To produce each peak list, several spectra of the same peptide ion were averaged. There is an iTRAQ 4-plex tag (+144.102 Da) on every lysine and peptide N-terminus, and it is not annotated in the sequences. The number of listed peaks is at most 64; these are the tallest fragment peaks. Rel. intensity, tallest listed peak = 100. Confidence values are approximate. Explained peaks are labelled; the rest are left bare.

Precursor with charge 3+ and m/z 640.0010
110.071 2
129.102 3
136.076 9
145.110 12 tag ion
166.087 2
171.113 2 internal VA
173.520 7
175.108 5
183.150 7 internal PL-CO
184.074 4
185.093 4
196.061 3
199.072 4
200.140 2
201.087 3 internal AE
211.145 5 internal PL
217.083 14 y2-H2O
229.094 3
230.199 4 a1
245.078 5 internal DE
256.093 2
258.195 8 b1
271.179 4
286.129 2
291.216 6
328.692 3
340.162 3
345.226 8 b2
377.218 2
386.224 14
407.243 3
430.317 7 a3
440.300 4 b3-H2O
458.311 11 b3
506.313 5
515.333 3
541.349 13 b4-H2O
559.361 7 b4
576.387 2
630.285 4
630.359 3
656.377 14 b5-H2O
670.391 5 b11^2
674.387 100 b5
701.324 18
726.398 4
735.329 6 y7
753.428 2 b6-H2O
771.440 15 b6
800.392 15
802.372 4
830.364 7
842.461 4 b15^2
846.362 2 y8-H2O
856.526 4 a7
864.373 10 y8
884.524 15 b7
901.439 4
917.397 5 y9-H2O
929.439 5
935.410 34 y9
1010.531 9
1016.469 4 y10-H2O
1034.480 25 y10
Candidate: LSLTDPLVAERAGTDES (99%)
Molecular formula: C78[13C]3H136N21[15N]O31; Calculated mass: 1916.9813 Da; Share of listed intensity explained: 67%; Order taken from the database: A12-D15, E16-S17

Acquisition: The sample was prepared from Plasmodium falciparum. The fragments were produced by HCD.